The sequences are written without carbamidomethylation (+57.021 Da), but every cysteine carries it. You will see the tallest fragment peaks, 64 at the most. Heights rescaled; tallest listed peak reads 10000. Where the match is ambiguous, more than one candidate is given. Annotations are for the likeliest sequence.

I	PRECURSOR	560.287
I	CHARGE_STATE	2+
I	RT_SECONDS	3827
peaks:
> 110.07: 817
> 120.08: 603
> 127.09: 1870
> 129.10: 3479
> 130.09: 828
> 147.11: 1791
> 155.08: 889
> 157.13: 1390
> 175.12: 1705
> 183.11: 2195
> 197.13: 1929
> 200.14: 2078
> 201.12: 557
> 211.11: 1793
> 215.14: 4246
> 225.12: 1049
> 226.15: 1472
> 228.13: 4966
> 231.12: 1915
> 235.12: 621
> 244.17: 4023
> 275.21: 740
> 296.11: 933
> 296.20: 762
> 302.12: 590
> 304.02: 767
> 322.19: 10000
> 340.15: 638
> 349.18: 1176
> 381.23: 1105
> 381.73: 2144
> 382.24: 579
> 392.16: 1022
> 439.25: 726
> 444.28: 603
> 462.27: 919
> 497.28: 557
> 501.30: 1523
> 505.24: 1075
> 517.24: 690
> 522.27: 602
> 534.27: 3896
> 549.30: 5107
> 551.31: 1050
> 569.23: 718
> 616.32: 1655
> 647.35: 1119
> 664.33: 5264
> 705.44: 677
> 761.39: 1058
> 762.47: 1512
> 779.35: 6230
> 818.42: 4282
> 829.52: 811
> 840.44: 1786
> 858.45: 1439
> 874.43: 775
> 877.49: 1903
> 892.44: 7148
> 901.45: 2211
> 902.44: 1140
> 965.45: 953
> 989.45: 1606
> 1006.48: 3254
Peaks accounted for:
175.12: y(1) +R
349.18: y(3) +SS
462.27: y(4) +L
549.30: y(5) +S
664.33: y(6) +D
779.35: y(7) +D
892.44: y(8) +L
1006.48: y(9) +N
228.13: b(2) +IN
874.43: y(8)-H2O
989.45: y(9)-NH3
211.11: b(2)-NH3
200.14: a(2)
Interpretation: INLDDSLSSR (99%)
Mods: none
Formula: C45H78N14O19
Theoretical neutral mass: 1118.5568 Da
Intensity explained: 34%
Cleavages seen: 8 of 9
Stretches of unproven order: none

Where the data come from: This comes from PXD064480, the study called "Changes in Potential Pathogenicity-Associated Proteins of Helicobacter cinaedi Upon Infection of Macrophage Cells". The analysed material came from Helicobacter cinaedi CCUG 18818 = ATCC BAA-847. Sample conditions: strain: ATCC BAA-847. The enzyme used for digestion was trypsin. The experiment used Q Exactive HF as its mass spectrometer.